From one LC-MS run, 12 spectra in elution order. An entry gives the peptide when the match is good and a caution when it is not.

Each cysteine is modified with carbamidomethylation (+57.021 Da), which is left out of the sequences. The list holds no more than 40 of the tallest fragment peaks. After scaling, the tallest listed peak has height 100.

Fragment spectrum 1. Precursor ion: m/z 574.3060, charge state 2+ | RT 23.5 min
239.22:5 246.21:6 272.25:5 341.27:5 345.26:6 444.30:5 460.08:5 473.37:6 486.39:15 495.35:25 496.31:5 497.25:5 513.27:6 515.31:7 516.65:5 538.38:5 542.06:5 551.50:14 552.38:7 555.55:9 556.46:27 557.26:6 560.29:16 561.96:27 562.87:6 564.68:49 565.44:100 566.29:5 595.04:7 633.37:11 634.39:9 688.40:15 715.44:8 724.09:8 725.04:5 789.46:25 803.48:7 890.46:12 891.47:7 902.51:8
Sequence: SASLTQSQVAR
ID confidence: 0.99
Runners-up: n/a
Calculated monoisotopic mass: 1146.5993 Da
Mass error: -1.6 ppm
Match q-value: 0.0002
Fragment ions: 345.26 -> y3 | 473.37 -> y4 | 560.29 -> y5 | 688.40 -> y6 | 789.46 -> y7 | 495.35 -> y9^2 | 803.48 -> b8 | 486.39 -> y9-H2O^2 | 341.27 -> b4-H2O | 902.51 -> y8 or b9 | 565.44 -> precursor-H2O^2

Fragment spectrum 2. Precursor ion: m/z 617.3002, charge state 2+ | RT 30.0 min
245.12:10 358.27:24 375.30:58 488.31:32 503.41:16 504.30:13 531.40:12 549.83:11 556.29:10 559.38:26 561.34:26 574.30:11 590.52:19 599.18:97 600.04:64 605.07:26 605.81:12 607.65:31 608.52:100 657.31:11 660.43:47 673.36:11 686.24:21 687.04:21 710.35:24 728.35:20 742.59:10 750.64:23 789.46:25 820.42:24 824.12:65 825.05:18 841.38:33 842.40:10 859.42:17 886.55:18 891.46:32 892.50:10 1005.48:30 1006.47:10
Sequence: EVSEETAINNK
ID confidence: 0.99
Runners-up: n/a
Calculated monoisotopic mass: 1232.5885 Da
Mass error: -2.1 ppm
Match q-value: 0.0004
Fragment ions: 375.30 -> y3 | 488.31 -> y4 | 559.38 -> y5 | 660.43 -> y6 | 789.46 -> y7 | 1005.48 -> y9 | 503.41 -> y9^2 | 574.30 -> b5 | 859.42 -> b8 | 358.27 -> y3-NH3 | 556.29 -> b5-H2O | 657.31 -> b6-H2O | 728.35 -> b7-H2O | 841.38 -> b8-H2O | 608.52 -> precursor-H2O^2 | 842.40 -> b8-H2O isotope | 1006.47 -> y9 isotope

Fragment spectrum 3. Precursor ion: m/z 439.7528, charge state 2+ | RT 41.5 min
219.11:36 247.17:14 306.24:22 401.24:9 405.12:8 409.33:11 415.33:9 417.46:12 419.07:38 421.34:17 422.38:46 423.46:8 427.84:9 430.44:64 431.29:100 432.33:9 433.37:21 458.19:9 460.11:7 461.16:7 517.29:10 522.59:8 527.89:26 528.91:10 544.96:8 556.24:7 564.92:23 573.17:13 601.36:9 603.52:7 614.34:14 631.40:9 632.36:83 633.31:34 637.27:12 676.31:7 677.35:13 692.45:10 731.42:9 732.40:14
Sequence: QLDLYVK
ID confidence: 0.85
Runners-up: FVSVEIGK [0.05]
Calculated monoisotopic mass: 877.4909 Da
Mass error: +0.1 ppm
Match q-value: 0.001
Fragment ions for the leading candidate: 409.33 -> y3 | 637.27 -> y5 | 732.40 -> b6 | 430.44 -> precursor-H2O^2

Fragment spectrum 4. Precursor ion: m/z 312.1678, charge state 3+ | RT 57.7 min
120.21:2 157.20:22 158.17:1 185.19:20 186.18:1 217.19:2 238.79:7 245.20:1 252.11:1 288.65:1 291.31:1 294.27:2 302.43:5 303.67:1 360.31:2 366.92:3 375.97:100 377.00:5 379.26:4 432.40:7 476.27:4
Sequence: ALFSFHGR
ID confidence: 0.90
Runners-up: n/a
Calculated monoisotopic mass: 933.4821 Da
Mass error: -0.5 ppm
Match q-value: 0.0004
Fragment ions: 302.43 -> y5^2 | 375.97 -> y6^2 | 432.40 -> y7^2 | 185.19 -> b2 | 157.20 -> a2 or y1-H2O | 120.21 -> imm(F)

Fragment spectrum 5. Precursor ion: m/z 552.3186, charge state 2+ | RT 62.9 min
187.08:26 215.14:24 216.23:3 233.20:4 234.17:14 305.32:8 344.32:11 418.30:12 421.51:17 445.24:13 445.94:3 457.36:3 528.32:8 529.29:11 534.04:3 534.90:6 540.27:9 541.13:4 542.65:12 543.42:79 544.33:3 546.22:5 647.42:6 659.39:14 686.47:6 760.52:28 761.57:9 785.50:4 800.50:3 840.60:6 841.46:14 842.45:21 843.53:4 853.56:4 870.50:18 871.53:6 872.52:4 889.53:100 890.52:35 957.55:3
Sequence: TLETLQIASK
ID confidence: 0.99
Runners-up: n/a
Calculated monoisotopic mass: 1102.6234 Da
Mass error: -0.7 ppm
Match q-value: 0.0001
Fragment ions: 234.17 -> y2 | 305.32 -> y3 | 418.30 -> y4 | 546.22 -> y5 | 659.39 -> y6 | 760.52 -> y7 | 889.53 -> y8 | 215.14 -> b2 | 344.32 -> b3 | 445.24 -> b4 | 686.47 -> b6 | 870.50 -> b8 | 957.55 -> b9 | 528.32 -> y5-H2O | 529.29 -> y5-NH3 | 540.27 -> b5-H2O | 853.56 -> b8-NH3 | 187.08 -> a2 | 543.42 -> precursor-H2O^2 | 541.13 -> b5-H2O isotope | 761.57 -> y7 isotope | 890.52 -> y8 isotope

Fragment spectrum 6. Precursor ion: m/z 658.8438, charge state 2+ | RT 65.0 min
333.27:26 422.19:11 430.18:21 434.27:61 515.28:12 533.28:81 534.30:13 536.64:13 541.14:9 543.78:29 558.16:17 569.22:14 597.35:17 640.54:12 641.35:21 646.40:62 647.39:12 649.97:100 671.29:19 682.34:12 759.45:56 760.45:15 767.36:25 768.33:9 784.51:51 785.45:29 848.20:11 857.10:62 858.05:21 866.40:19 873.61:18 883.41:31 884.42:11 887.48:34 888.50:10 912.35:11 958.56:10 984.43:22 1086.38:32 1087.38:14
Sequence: DENAQLIVTGTR
ID confidence: 0.99
Runners-up: n/a
Calculated monoisotopic mass: 1315.6732 Da
Mass error: -0.1 ppm
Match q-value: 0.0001
Fragment ions: 333.27 -> y3 | 434.27 -> y4 | 533.28 -> y5 | 646.40 -> y6 | 759.45 -> y7 | 887.48 -> y8 | 958.56 -> y9 | 430.18 -> b4 | 558.16 -> b5 | 671.29 -> b6 | 784.51 -> b7 | 883.41 -> b8 | 984.43 -> b9 | 515.28 -> y5-H2O | 541.14 -> b5-NH3 | 767.36 -> b7-NH3 | 866.40 -> b8-NH3 | 649.97 -> precursor-H2O^2 | 534.30 -> y5 isotope | 647.39 -> y6 isotope | 760.45 -> y7 isotope | 768.33 -> b7-NH3 isotope | 785.45 -> b7 isotope | 884.42 -> b8 isotope | 888.50 -> y8 isotope

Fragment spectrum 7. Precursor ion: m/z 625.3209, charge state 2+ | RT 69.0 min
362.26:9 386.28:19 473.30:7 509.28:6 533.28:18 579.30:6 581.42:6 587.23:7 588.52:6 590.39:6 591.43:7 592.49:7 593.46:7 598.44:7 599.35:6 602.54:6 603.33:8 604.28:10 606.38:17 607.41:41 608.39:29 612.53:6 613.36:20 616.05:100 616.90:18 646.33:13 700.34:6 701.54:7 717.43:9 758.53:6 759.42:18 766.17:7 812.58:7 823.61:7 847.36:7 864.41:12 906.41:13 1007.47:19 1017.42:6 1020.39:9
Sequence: NQTFLLM[Oxidation]PNR
ID confidence: 0.99
Runners-up: n/a
Calculated monoisotopic mass: 1248.6285 Da
Mass error: -1.0 ppm
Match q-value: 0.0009
Fragment ions: 386.28 -> y3 | 533.28 -> y4 | 646.33 -> y5 | 759.42 -> y6 | 906.41 -> y7 | 1007.47 -> y8 | 604.28 -> b5 | 717.43 -> b6 | 864.41 -> b7 | 473.30 -> b4-H2O | 587.23 -> b5-NH3 | 700.34 -> b6-NH3 | 847.36 -> b7-NH3 | 616.05 -> precursor-H2O^2

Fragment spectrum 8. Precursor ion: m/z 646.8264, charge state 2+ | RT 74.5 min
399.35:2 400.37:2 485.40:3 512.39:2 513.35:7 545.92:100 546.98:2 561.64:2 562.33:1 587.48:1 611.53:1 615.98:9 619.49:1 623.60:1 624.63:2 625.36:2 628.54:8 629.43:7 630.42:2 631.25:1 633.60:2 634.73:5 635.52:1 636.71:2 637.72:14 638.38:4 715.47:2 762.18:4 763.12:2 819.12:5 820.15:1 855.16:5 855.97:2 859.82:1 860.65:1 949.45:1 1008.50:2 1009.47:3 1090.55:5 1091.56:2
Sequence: TTPYDQEILGR
ID confidence: 0.75
Runners-up: n/a
Fragment ions: 545.92 -> y9^2 | 637.72 -> precursor-H2O^2

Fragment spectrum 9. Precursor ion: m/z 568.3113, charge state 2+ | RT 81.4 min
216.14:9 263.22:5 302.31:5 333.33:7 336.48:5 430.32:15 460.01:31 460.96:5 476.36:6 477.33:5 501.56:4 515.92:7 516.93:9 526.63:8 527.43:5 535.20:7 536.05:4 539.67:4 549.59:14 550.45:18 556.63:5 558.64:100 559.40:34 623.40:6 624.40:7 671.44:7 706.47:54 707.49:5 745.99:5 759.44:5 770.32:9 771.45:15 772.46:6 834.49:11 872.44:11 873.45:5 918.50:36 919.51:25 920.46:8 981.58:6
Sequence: GPFQPLYSVK
ID confidence: 0.99
Runners-up: n/a
Calculated monoisotopic mass: 1134.6073 Da
Mass error: +0.6 ppm
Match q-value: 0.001
Fragment ions: 333.33 -> y3 | 706.47 -> y6 | 834.49 -> y7 | 981.58 -> y8 | 302.31 -> b3 | 430.32 -> b4 | 623.40 -> b6-NH3 | 872.44 -> b8-H2O | 707.49 -> y6 isotope

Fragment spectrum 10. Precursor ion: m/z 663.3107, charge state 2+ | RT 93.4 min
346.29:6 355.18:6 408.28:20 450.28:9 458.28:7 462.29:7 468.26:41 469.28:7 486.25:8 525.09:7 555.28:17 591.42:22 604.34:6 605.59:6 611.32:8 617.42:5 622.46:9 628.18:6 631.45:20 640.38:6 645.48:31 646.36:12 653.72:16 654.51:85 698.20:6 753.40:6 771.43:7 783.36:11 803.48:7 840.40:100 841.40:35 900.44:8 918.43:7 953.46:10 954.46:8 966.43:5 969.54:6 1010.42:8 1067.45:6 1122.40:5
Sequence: GSGGGGIGDLFGM[Oxidation]GK
ID confidence: 0.99
Runners-up: n/a
Calculated monoisotopic mass: 1324.6082 Da
Mass error: -1.0 ppm
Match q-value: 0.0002
Fragment ions: 408.28 -> y4 | 555.28 -> y5 | 783.36 -> y7 | 840.40 -> y8 | 953.46 -> y9 | 1010.42 -> y10 | 1067.45 -> y11 | 591.42 -> y13^2 | 486.25 -> b7 | 771.43 -> b10 | 918.43 -> b11 | 1122.40 -> b13 | 355.18 -> b6-H2O | 468.26 -> b7-H2O | 640.38 -> b9-H2O | 753.40 -> b10-H2O | 900.44 -> b11-H2O | 458.28 -> a7 | 654.51 -> precursor-H2O^2 | 469.28 -> b7-H2O isotope | 841.40 -> y8 isotope

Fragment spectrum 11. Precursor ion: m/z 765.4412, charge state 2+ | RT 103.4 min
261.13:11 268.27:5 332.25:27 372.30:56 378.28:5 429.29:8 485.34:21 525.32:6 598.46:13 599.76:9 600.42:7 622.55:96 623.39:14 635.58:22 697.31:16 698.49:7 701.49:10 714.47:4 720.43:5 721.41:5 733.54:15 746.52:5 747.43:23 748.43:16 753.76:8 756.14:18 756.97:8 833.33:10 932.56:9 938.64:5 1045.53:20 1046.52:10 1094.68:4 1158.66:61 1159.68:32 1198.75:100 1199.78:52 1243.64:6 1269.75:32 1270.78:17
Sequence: M[Oxidation]IAPYQIVIIPQK
ID confidence: 0.99
Runners-up: n/a
Calculated monoisotopic mass: 1528.8687 Da
Mass error: -0.6 ppm
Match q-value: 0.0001
Fragment ions: 372.30 -> y3 | 485.34 -> y4 | 598.46 -> y5 | 697.31 -> y6 | 938.64 -> y8 | 1198.75 -> y10 | 599.76 -> y10^2 | 1269.75 -> y11 | 635.58 -> y11^2 | 261.13 -> b2 | 332.25 -> b3 | 429.29 -> b4 | 720.43 -> b6 | 833.33 -> b7 | 932.56 -> b8 | 1045.53 -> b9 | 1158.66 -> b10 | 698.49 -> y6 isotope | 1046.52 -> b9 isotope | 1159.68 -> b10 isotope | 1199.78 -> y10 isotope | 1270.78 -> y11 isotope

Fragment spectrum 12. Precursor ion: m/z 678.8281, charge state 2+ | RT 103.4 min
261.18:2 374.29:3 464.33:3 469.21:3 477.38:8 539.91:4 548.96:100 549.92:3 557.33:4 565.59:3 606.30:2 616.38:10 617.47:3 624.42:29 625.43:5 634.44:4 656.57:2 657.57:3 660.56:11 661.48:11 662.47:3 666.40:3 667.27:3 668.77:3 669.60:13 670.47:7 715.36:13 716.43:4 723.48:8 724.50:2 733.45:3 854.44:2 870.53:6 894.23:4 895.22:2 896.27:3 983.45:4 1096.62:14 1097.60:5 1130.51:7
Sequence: EMPEFVFTQTK
ID confidence: 0.99
Runners-up: n/a
Calculated monoisotopic mass: 1355.6431 Da
Mass error: -1.1 ppm
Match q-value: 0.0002
Fragment ions: 477.38 -> y4 | 624.42 -> y5 | 723.48 -> y6 | 870.53 -> y7 | 1096.62 -> y9 | 548.96 -> y9^2 | 261.18 -> b2 | 634.44 -> b5 | 733.45 -> b6 | 469.21 -> b4-H2O | 616.38 -> b5-H2O | 715.36 -> b6-H2O | 669.60 -> precursor-H2O^2 | 617.47 -> b5-H2O isotope | 625.43 -> y5 isotope | 716.43 -> b6-H2O isotope | 724.50 -> y6 isotope | 1097.60 -> y9 isotope

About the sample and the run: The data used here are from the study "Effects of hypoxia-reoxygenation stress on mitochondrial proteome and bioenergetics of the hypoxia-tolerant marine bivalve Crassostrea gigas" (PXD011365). Source species: Magallana gigas. enzyme=trypsin. Peptide fragmentation: CID. Fragment tolerance: 0.5 m/z.